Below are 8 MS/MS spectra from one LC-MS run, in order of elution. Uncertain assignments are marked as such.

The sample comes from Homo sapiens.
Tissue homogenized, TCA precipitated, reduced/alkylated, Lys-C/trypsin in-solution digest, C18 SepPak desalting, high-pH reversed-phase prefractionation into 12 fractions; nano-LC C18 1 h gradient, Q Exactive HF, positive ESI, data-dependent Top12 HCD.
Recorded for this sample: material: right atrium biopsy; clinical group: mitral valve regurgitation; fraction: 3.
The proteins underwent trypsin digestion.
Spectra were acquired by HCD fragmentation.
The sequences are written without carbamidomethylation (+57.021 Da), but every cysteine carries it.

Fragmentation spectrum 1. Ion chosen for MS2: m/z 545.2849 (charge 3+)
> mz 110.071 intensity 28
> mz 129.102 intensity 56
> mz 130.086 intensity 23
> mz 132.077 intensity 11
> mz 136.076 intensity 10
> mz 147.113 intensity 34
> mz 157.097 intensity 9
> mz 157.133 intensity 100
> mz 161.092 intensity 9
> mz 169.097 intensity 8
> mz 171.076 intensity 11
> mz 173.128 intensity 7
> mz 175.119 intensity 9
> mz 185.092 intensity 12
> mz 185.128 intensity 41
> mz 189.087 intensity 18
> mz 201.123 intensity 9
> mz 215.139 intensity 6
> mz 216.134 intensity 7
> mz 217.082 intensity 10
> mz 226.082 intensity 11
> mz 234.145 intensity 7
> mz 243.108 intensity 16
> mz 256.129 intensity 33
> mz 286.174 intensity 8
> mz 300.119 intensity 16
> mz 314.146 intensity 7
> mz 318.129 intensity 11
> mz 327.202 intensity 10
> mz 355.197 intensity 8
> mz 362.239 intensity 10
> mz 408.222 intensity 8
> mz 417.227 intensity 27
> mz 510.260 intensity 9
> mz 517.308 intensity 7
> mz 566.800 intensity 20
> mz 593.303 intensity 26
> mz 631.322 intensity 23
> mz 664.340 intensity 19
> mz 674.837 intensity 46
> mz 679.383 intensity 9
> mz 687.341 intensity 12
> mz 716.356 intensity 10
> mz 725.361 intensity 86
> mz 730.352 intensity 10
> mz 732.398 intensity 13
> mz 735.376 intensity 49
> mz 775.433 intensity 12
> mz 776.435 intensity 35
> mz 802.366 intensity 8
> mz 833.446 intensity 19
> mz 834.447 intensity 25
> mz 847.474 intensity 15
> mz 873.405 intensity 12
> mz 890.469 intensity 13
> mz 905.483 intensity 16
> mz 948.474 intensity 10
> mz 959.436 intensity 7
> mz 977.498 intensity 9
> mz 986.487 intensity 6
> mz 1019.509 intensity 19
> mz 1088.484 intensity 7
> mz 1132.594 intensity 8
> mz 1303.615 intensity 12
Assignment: ALTSELAN(+0.98)ARDESKK (confident)
Modifications: deamidation on N8
Elemental formula: C67H116N20O27
Labelled peaks:
129.102 y1-H2O
130.086 y1-NH3
147.113 y1
157.133 a2
161.092 TS-CO internal
171.076 TS-H2O internal
185.128 b2
189.087 TS internal
215.139 LT internal
216.134 SK internal
217.082 SE internal
286.174 b3
300.119 TSE-H2O internal
318.129 TSE internal
355.197 b4-H2O
362.239 y3
408.222 y7-H2O++
417.227 y7++
510.260 y9++
566.800 y10++
631.322 y11++
674.837 y12++
716.356 y13-H2O++
725.361 y13++
833.446 y7
948.474 y8
1019.509 y9
1132.594 y10

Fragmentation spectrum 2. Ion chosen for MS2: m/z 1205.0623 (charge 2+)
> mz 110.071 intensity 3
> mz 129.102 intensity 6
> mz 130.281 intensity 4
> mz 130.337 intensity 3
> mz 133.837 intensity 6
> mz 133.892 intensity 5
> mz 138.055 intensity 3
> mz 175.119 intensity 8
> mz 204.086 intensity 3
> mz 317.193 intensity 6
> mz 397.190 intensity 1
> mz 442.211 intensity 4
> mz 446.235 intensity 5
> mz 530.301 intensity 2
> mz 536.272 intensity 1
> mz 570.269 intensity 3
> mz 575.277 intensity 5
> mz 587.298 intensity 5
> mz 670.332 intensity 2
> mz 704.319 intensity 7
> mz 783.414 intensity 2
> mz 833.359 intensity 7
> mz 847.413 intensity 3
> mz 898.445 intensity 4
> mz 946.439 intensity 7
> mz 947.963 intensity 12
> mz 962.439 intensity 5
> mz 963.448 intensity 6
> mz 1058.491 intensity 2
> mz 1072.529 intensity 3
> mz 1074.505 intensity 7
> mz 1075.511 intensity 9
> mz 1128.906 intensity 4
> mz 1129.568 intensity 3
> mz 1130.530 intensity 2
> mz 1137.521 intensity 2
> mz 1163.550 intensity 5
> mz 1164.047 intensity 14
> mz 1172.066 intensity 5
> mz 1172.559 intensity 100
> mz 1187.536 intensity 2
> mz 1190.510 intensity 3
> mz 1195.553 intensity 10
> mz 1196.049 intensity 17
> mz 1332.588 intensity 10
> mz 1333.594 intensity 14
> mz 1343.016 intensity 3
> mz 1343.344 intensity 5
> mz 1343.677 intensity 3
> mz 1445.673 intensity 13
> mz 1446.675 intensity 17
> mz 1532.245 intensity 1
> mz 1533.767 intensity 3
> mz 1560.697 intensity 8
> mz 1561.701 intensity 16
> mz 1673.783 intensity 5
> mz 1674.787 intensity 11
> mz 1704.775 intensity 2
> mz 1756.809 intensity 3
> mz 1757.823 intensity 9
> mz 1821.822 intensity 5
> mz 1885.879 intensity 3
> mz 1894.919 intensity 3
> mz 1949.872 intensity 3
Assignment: KMAQQM(+15.99)LDLEEQLEEEEAAR isolated at M+2 (confident)
Modifications: oxidation on M6
Elemental formula: C98H163N27O39S2
Labelled peaks:
175.119 y1
317.193 y3
442.211 b4-NH3
446.235 y4
570.269 b5-NH3
575.277 y5
587.298 b5
670.332 b6-CH4SO
704.319 y6
783.414 b7-CH4SO
833.359 y7
847.413 b7
898.445 b8-CH4SO
946.439 y8
962.439 b8
963.448 b8 isotope
1058.491 b9-NH3
1074.505 y9
1075.511 y9 isotope
1187.536 b10-NH3
1195.553 precursor-NH3++
1196.049 precursor-NH3++ isotope
1332.588 y11
1333.594 y11 isotope
1445.673 y12
1446.675 y12 isotope
1560.697 y13
1561.701 y13 isotope
1673.783 y14
1674.787 y14 isotope
1756.809 y15-CH4SO
1757.823 y15-CH4SO isotope

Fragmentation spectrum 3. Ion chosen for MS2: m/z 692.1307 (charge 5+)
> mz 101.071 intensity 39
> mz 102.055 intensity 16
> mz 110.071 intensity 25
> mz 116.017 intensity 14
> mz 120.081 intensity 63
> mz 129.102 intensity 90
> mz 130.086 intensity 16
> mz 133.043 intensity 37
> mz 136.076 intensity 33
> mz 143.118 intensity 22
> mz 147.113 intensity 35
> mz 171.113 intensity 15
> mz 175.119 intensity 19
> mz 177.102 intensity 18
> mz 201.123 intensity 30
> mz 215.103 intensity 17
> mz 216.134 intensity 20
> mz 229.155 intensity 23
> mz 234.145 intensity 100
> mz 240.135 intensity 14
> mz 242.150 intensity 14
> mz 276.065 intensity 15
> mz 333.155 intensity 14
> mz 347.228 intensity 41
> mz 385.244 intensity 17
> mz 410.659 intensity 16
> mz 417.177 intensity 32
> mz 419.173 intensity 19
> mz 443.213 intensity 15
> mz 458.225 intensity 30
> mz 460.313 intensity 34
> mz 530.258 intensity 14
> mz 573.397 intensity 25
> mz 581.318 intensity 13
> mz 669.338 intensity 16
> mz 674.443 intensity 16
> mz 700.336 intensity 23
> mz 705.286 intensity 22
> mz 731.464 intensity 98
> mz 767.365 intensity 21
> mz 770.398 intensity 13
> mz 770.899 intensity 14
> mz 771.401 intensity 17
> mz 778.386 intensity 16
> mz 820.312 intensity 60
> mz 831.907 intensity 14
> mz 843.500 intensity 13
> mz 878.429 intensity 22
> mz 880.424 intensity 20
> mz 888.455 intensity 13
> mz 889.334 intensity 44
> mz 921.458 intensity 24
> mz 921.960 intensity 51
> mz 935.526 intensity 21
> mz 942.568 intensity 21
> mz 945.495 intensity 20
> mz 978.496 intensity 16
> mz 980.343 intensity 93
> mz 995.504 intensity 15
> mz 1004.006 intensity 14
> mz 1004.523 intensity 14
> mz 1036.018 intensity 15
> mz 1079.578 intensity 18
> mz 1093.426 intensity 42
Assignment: KEAESCDCLQGFQLTHSLGGGTGSGM(+15.99)GTLLISK isolated at M+1 (likely); else KEAESCDCLQGFQLTHSLGGGTGSGM(+15.99)GTLLLSK isolated at M+1 (unlikely)
Labelled peaks for the leading candidate:
101.071 immonium Q
102.055 immonium E
110.071 immonium H
120.081 immonium F
129.102 y1-H2O
130.086 y1-NH3
133.043 immonium C(cam)
143.118 LG-CO internal
147.113 y1
171.113 LG internal
201.123 SL internal
216.134 y2-H2O
234.145 y2
240.135 b2-H2O
242.150 LQ internal
276.065 CD internal
333.155 QGF internal
347.228 y3
385.244 GTLL internal
410.659 b7++
458.225 b4
460.313 y4
573.397 y5
674.443 y6
705.286 b6
731.464 y7
820.312 b7
935.526 y9
980.343 b8
1079.578 y11
1093.426 b9

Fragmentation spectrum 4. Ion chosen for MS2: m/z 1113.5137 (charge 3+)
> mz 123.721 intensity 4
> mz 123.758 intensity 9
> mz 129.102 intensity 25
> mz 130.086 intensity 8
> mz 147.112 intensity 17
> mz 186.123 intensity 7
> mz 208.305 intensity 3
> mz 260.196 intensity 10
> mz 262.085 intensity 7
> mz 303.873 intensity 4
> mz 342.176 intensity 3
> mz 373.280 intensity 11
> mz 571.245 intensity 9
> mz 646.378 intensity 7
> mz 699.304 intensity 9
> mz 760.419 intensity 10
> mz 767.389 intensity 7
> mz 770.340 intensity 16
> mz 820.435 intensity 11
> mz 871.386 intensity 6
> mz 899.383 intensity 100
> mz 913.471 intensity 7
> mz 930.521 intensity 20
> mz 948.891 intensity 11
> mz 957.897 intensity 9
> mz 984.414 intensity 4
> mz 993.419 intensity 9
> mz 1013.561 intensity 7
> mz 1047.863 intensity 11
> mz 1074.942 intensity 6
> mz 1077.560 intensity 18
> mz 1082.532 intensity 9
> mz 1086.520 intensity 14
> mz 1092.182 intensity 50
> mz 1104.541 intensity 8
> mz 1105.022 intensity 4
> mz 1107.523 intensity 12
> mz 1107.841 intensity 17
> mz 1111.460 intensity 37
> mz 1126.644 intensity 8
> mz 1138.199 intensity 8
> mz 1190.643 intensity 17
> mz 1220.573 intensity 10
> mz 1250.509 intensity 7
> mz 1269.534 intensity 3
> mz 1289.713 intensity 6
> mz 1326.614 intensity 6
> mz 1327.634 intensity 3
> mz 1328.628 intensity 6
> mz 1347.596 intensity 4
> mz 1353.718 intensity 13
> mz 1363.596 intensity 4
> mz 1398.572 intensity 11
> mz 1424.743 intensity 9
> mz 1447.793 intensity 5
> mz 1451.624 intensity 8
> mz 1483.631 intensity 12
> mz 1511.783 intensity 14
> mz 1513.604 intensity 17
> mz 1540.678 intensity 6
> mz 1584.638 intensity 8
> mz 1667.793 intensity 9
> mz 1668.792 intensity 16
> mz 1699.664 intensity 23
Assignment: (+27.99)-QREEQAEPDGTEDADKSAYLM(+15.99)GLNSADLLK (probable)
Modifications: formylation on the N-terminus and oxidation on M21
Elemental formula: C138H220N38O56S
Labelled peaks:
129.102 y1-H2O
130.086 y1-NH3
147.112 y1
260.196 y2
373.280 y3
571.245 b4
646.378 y6
699.304 b5
760.419 y7
770.340 b6
820.435 y15++
871.386 a7
899.383 b7
913.471 y17++
930.521 y9
948.891 b17-H2O++
957.897 b17++
984.414 b18-H2O++
993.419 b18++
1013.561 y10-CH4SO
1074.942 b19++
1077.560 y10
1092.182 precursor-CH4SO+++
1107.841 precursor-NH3+++
1111.460 b9
1126.644 y11-CH4SO
1190.643 y11
1220.573 y23++
1269.534 b11
1289.713 y12-CH4SO
1353.718 y12
1398.572 b12
1424.743 y13
1483.631 b27++
1511.783 y14
1513.604 b13
1584.638 b14
1699.664 b15

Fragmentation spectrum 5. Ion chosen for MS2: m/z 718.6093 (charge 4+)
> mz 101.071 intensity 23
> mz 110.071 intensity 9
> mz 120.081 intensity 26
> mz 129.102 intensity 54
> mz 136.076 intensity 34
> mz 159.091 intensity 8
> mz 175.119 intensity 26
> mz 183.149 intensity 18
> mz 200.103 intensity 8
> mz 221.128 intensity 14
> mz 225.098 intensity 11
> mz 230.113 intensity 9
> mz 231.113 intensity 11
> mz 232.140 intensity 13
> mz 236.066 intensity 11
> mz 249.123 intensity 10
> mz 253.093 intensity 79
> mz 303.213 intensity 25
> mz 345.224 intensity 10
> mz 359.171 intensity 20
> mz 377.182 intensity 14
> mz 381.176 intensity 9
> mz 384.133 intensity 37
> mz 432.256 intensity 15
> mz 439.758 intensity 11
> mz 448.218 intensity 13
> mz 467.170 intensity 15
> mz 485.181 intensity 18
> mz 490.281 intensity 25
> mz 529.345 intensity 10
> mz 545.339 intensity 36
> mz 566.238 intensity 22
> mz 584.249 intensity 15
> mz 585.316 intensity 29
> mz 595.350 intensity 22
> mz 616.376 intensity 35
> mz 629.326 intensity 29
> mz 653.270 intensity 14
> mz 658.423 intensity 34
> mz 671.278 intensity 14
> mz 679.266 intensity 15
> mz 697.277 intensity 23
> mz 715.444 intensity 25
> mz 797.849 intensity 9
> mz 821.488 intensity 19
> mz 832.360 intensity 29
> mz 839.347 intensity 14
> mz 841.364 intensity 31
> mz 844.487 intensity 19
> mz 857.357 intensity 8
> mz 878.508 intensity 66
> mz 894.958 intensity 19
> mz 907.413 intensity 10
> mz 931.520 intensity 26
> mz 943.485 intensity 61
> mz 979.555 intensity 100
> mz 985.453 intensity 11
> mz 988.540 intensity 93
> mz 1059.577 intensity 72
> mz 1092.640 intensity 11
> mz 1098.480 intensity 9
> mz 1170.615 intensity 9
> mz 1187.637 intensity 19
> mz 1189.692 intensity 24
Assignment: DHMTVSWKPPADDGGSPITGYLLEKR isolated at M+1 (confident)
Modifications: none
Elemental formula: C127H196N34O40S
Labelled peaks:
110.071 immonium H
136.076 immonium Y
159.091 immonium W
175.119 y1
225.098 a2
253.093 b2
303.213 y2
381.176 PPAD internal
384.133 b3
432.256 y3
439.758 y7++
467.170 b4-H2O
485.181 b4
490.281 y8++
545.339 y4
566.238 b5-H2O
584.249 b5
595.350 y10++
629.326 y18+++
653.270 b6-H2O
658.423 y5
671.278 b6
797.849 b15++
821.488 y6
832.360 b16-H2O++
839.347 b7-H2O
841.364 b16++
857.357 b7
878.508 y7
894.958 y17++
943.485 y18++
979.555 y8
985.453 b8
1092.640 y9
1098.480 b21-NH3++
1189.692 y10

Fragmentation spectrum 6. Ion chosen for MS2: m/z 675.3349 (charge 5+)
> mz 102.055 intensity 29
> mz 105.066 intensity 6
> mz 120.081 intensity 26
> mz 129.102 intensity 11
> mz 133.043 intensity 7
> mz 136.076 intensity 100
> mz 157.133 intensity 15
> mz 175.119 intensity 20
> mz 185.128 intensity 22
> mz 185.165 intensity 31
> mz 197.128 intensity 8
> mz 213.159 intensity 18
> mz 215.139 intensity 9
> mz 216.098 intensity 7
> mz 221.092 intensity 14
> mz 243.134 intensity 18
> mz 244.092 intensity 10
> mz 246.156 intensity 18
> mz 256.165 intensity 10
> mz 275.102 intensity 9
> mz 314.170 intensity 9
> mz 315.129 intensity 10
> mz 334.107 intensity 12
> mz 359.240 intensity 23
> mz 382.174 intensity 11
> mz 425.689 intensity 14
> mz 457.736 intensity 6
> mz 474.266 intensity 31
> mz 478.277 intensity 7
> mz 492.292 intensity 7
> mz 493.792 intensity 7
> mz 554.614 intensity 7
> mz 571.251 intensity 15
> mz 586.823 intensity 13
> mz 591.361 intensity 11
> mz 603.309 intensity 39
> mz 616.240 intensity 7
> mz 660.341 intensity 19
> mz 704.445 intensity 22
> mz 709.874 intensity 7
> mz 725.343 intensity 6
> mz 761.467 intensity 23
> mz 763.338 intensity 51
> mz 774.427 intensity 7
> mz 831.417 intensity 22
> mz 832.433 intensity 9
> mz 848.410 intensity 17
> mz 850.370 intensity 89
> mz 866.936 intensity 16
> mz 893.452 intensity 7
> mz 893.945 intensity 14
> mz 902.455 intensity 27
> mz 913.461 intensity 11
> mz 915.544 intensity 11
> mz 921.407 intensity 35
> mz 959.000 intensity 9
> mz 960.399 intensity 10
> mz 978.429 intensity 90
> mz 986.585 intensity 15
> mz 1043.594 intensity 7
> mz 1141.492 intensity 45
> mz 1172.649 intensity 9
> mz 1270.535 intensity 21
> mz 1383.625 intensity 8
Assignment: VLGAHILGPGAGEM(+15.99)VNEAALALEYGASCEDIAR isolated at M+2 (confident)
Modifications: oxidation on M14
Elemental formula: C144H232N40O49S2
Labelled peaks:
102.055 immonium E
133.043 immonium C(cam)
136.076 immonium Y
157.133 AL-CO internal
175.119 y1
185.128 AL internal
185.165 a2
213.159 b2
215.139 LE-CO internal
216.098 GAS internal
221.092 YG internal
243.134 LE internal
244.092 NE internal
246.156 y2
256.165 AAL internal
314.170 ALE internal
315.129 NEA internal
334.107 GEM(+15.99) internal
359.240 y3
382.174 y6++
425.689 y7++
474.266 y4
478.277 b5
493.792 b11++
571.251 y10++
586.823 b13++
591.361 b6
603.309 y5
660.341 b14++
704.445 b7
709.874 b15++
761.467 b8
763.338 y6
831.417 b17++
850.370 y7
866.936 b18++
893.452 b19-H2O++
893.945 b19-NH3++
902.455 b19++
915.544 b10
921.407 y8
959.000 b20++
978.429 y9
986.585 b11
1043.594 b12
1141.492 y10
1172.649 b13
1270.535 y11
1383.625 y12

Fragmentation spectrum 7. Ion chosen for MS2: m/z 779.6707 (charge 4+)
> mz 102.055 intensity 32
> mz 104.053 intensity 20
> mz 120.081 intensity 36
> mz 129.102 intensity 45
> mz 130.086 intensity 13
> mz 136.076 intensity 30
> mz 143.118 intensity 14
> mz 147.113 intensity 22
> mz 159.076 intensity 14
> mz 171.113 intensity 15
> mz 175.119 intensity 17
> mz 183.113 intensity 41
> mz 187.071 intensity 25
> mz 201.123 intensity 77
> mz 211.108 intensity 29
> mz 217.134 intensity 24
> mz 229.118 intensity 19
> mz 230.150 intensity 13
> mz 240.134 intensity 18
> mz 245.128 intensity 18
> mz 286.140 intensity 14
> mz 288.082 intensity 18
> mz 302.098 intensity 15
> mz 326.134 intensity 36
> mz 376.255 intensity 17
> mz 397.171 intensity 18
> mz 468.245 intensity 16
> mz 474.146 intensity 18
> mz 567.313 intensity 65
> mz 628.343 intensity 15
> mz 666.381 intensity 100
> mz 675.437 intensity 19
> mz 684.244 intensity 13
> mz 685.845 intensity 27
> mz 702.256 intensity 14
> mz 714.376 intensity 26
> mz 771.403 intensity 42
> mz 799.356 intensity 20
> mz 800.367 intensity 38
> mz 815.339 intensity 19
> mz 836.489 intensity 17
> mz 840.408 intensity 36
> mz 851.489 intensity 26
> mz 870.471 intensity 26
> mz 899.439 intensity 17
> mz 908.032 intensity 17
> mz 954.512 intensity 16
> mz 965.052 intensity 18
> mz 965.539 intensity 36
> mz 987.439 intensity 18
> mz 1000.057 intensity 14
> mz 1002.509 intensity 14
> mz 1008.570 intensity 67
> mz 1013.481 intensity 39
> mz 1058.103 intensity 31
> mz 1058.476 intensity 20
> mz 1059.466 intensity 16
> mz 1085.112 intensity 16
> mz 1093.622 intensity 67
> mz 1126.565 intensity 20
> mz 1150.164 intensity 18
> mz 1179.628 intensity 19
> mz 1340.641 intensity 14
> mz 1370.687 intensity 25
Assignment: EVDADGDLIAVSNLNDSDKLQLLSLVTKK isolated at M+2 (probable)
Modifications: none
Elemental formula: C134H229N35O49
Labelled peaks:
102.055 a1
129.102 y1-H2O
130.086 y1-NH3
147.113 y1
201.123 a2
211.108 b2-H2O
229.118 b2
286.140 VDA internal
288.082 DGD internal
302.098 DAD internal
326.134 b3-H2O
376.255 y3
397.171 b4-H2O
675.437 y6
684.244 b7-H2O
702.256 b7
815.339 b8
851.489 y15++
908.032 y16++
965.052 y17++
1000.057 y18-NH3++
1008.570 y18++
1058.103 y19++
1085.112 y20-NH3++
1093.622 y20++
1150.164 y21++

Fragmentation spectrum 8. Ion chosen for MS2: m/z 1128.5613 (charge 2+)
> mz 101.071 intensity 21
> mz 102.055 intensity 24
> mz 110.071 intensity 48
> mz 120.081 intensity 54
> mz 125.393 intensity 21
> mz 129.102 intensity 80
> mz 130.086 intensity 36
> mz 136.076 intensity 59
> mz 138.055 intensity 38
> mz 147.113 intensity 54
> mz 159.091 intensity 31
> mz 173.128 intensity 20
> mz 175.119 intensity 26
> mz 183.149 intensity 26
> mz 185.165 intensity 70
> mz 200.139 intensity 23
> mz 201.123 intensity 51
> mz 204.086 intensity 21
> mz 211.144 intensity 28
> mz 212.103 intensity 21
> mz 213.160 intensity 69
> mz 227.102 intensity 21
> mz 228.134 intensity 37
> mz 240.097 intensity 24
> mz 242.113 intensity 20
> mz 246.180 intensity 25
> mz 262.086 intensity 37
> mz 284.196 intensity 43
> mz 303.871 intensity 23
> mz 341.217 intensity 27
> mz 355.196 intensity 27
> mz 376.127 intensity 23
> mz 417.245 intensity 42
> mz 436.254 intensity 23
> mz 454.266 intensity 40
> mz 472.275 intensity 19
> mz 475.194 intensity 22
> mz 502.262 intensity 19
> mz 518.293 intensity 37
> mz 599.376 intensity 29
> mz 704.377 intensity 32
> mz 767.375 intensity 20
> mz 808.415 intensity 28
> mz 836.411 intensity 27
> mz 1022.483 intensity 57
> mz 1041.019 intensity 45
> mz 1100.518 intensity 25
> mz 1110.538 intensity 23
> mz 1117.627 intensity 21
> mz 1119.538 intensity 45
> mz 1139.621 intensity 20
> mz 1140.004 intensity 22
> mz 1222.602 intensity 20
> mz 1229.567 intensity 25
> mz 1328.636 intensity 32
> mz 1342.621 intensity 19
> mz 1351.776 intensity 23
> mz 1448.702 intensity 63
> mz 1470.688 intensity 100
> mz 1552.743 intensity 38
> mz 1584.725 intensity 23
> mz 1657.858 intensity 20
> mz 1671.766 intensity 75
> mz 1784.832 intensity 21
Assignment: IVASTLSNPELFEEWTGNVK with a sodium ion in place of a proton (+21.982 Da) (unlocalised) (probable)
Labelled peaks:
102.055 immonium E
120.081 immonium F
129.102 y1-H2O
130.086 y1-NH3
147.113 y1
159.091 immonium W
173.128 LS-CO internal
185.165 a2
201.123 LS internal
212.103 NP internal
213.160 b2
246.180 y2
284.196 b3
417.245 y4
454.266 b5-H2O
472.275 b5
518.293 y5
704.377 y6
1022.483 y18++
1119.538 precursor-H2O++
1222.602 y10
1470.688 y12
1552.743 b14
1584.725 y13
1671.766 y14
1784.832 y15